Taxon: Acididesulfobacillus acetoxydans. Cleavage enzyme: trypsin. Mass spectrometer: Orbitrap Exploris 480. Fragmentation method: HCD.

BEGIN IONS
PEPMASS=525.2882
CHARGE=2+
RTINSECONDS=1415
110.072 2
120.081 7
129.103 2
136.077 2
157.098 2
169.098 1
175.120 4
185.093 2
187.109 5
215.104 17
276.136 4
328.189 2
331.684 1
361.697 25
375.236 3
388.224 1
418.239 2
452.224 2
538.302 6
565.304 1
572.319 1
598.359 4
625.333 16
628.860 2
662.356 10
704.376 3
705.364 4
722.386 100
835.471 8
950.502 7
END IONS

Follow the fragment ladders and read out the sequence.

The uncharged mass of the precursor at m/z 525.2882 (2+) is 1048.562 Da.

y ladder from the C-terminus, baseline water + proton = 19.018:
y1 175.120: +156.102 = R
y3 375.236: +200.116 = possibly L/I + S, or T + V (order not shown)
y4 538.302: +163.066 = Y
y5 625.333: +87.031 = S
y6 722.386: +97.053 = P
y7 835.471: +113.085 = L/I
y8 950.502: +115.031 = D
What remains between the final y ion and the whole peptide (MH+)? 99.07 = V

b ladder as read from the N-terminus, with a proton (1.007) as the base:
b2 215.104: +214.097 = possibly D + V (order not shown)
b3 328.189: +113.085 = L/I

Reading, N- to C-terminus: VDLPSY<200.116>R (unresolved stretches are given as masses). Leu and Ile weigh the same, so both are written L.

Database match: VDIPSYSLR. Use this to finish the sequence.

- SL: calculated 200.116, observed 200.116
Calculated mass 1048.555 Da; observed 1048.562 Da.

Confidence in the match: high, 99%
Ions assigned:
175.12: y1
375.24: y3
538.30: y4
625.33: y5
722.39: y6
361.70: y6^2
835.47: y7
418.24: y7^2
950.50: y8
215.10: b2
328.19: b3
704.38: y6-18
705.36: y6-17
187.11: a2
157.10: internal PS-28
185.09: internal PS
136.08: immonium Y